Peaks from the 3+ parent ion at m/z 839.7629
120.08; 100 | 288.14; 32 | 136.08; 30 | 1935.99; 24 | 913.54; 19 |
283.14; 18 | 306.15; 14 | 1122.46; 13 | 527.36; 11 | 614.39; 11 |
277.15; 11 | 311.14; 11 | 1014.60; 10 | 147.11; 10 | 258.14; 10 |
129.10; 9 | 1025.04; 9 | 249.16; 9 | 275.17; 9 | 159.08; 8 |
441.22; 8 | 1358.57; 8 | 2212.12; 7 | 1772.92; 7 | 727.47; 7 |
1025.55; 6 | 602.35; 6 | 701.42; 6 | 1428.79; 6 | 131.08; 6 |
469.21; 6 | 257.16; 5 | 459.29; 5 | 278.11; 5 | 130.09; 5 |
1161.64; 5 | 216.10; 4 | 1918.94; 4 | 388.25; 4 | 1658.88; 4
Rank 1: ASFYLYNTEEEIDKLVE[Methyl]ALQK - highly likely
Molecular formula: C115H177N25O38; Theoretical neutral mass: 2516.2686 Da; Explained intensity: 81%; Cleavages seen: 13 of 20; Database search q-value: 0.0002; From protein: Cysteine desulfurase SufS (sufS, O32164); Protein positions: 377-397; Taxon: Bacillus subtilis
Annotation: 120.08 immonium F, 129.10 y1-H2O, 130.09 y1-NH3, 131.08 a2, 136.08 immonium Y, 147.11 y1, 159.08 b2, 216.10 int(NT), 249.16 int(YL-CO), 257.16 y2-H2O, 258.14 y2-NH3, 275.17 y2, 277.15 int(YL), 278.11 int(YN), 283.14 int(FY-CO), 288.14 b3-H2O, 306.15 b3, 311.14 int(FY), 388.25 y3, 441.22 a4, 459.29 y4, 469.21 b4, 602.35 y5, 701.42 y6, 1025.04 y17++, 1428.79 y12, 1658.88 y14, 1772.92 y15, 1918.94 y16-NH3, 1935.99 y16, 2212.12 y18

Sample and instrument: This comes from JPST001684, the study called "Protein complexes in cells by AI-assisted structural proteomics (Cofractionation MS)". Material from Bacillus subtilis subsp. subtilis str. 168 was analysed. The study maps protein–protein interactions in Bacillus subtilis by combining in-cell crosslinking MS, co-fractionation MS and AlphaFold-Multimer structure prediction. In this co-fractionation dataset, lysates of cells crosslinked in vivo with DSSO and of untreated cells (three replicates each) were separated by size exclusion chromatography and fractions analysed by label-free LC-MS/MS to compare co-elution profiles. Recorded for this sample: strain: 168. Protease: trypsin. The data come from Q Exactive.